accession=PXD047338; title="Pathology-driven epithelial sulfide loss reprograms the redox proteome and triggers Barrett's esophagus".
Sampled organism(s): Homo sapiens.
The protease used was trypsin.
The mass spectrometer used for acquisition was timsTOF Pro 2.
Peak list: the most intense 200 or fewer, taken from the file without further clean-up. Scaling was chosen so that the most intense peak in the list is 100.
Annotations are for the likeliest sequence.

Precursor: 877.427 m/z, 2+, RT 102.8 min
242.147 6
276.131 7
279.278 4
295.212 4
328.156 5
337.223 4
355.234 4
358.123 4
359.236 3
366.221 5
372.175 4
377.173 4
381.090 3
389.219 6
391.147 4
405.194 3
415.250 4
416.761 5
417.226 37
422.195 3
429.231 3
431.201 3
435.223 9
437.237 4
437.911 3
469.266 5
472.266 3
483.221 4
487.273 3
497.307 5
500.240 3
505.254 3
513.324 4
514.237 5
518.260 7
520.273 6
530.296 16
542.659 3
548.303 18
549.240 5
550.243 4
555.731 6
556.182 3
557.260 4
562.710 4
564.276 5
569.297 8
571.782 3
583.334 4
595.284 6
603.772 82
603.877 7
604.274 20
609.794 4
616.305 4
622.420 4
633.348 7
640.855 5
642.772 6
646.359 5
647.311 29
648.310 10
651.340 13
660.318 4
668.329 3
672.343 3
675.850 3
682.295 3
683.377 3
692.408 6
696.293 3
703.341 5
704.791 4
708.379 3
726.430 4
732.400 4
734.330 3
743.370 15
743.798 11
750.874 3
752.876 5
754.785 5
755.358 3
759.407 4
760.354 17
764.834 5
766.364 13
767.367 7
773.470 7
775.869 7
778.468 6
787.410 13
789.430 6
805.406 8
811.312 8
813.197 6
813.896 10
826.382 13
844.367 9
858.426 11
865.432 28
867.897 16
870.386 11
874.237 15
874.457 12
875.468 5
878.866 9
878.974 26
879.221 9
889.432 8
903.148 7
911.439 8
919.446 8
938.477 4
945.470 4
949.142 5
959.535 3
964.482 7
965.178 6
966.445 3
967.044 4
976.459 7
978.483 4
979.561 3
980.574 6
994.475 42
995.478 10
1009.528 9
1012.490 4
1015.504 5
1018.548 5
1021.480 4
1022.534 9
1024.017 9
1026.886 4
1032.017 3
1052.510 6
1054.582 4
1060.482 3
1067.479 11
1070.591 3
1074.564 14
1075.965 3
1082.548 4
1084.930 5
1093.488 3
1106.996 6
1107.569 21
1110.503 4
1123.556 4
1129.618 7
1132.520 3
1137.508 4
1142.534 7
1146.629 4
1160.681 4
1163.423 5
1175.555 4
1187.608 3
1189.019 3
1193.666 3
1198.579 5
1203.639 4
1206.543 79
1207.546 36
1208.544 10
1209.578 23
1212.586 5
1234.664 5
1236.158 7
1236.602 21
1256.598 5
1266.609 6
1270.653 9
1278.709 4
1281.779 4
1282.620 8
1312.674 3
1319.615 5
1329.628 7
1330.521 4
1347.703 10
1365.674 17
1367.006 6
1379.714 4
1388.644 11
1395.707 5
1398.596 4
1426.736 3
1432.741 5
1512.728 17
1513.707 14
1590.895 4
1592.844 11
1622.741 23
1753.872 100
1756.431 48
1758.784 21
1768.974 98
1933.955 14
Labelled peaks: b2 = 242.147; y3 = 359.236; internal EEL = 372.175; b3 = 389.219; b4 = 518.260; y10-H2O²⁺ = 609.794; y5-H2O = 633.348; b5 = 647.311; b5 M+1 = 648.310; y5 = 651.340; b6-NH3 = 743.370; y6 = 766.364; y6 M+1 = 767.367; y7 = 865.432; b7 = 889.432; y8-H2O = 976.459; y8 = 994.475; y8 M+1 = 995.478; y9 = 1107.569; y10 = 1236.602; b10 = 1266.609; y11 = 1365.674; y12 = 1512.728; y13-H2O = 1622.741; prec = 1753.872
Match: LQFEELEVDYEAIR (99%)
Mods: none; Molecular formula: C79H120N18O27; Intensity explained: 23%; Bonds covered: 10 of 13; Neutral mass: 1752.839 Da